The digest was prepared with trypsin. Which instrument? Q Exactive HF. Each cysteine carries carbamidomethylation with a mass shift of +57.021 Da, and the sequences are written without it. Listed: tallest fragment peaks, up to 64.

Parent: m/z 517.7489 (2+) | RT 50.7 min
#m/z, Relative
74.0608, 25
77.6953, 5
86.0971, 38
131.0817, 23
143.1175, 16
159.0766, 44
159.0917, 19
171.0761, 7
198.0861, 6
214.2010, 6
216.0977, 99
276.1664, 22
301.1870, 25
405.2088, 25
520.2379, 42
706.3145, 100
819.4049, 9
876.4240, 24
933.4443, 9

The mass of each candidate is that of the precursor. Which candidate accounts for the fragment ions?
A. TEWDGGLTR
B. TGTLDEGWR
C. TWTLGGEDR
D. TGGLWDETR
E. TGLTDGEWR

Answer: D (TGGLWDETR).

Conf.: 0.99
Identified fragments: [(74.0608, "a1"), (86.0971, "imm(L/I)"), (131.0817, "a2"), (159.0766, "b2"), (159.0917, "imm(W)"), (198.0861, "b3-H2O"), (216.0977, "b3"), (276.1664, "y2"), (405.2088, "y3"), (520.2379, "y4"), (706.3145, "y5"), (819.4049, "y6"), (876.4240, "y7"), (933.4443, "y8")]